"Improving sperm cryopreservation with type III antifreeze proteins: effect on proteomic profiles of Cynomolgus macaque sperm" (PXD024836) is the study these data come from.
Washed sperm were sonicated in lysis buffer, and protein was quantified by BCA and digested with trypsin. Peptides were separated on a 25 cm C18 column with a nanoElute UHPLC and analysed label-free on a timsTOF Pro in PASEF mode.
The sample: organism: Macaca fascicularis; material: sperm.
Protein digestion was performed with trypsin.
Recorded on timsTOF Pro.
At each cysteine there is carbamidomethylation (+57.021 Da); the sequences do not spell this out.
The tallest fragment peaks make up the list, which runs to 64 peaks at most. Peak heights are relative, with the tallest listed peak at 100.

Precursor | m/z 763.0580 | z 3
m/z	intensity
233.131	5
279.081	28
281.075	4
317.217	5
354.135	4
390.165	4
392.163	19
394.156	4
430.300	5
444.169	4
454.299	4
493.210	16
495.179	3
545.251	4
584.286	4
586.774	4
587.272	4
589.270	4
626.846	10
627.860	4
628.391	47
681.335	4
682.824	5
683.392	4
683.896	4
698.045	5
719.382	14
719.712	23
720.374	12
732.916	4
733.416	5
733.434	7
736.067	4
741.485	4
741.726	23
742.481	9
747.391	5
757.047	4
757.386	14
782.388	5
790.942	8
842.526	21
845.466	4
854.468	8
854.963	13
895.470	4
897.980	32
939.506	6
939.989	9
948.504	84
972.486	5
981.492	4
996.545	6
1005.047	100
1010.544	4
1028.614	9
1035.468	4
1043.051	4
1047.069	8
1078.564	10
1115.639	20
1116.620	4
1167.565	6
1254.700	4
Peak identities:
- 1005.047: y18^2
- 948.504: y17^2
- 628.391: y6
- 897.980: y16^2
- 279.081: b2
- 719.712: y19^3 isotope
- 741.726: precursor-64^3
- 842.526: y8
- 1115.639: y10
- 392.163: b3
- 493.210: b4
- 719.382: y19^3
- 757.386: precursor-17^3
- 854.963: y15^2 isotope
- 1078.564: y19^2
- 626.846: y11^2
- 1028.614: y9
- 939.989: y17-17^2
- 854.468: y15^2
- 939.506: y17-18^2
- 996.545: y18-17^2
- 317.217: y3
- 430.300: y4
- 733.416: y13^2 isotope
- 1035.468: b9
- 732.916: y13^2
- 587.272: b10^2 isotope
- 586.774: b10^2
- 683.896: y12^2 isotope
- 757.047: precursor-18^3
- 741.485: y7
- 683.392: y12^2
- 845.466: y15-18^2
Assignment: MM(+15.99)ITSQDVLHSWTIPTLGLK - fair, 80%; or M(+15.99)MITSQDVLHSWTIPTLGLK - speculative, 20%
The site of the modification is ambiguous.